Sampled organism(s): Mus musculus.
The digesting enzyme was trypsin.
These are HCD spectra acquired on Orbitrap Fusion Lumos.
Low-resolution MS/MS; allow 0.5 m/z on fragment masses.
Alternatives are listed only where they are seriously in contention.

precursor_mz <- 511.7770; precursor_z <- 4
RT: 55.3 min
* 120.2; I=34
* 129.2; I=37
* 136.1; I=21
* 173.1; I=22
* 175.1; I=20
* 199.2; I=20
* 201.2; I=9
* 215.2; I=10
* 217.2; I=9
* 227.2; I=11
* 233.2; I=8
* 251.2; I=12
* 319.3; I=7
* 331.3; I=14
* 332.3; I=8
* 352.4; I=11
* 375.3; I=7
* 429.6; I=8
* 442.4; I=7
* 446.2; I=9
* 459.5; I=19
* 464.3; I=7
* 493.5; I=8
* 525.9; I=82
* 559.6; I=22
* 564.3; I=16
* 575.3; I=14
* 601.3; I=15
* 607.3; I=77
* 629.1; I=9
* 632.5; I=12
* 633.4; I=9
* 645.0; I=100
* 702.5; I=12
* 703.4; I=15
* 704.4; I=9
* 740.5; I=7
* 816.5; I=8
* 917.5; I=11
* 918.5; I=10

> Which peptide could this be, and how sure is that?
1. YKGIFNGFSITLKEDGVR, probability 0.99

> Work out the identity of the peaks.
mz,ion
175.1,y1
331.3,y3
446.2,y4
575.3,y5
703.4,y6
352.4,y6++
816.5,y7
917.5,y8
459.5,y8++
559.6,y10++
464.3,b8++
564.3,b10++
120.2,imm(F)
136.1,imm(Y)

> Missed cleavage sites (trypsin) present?
After K2 and K13; 2 in total.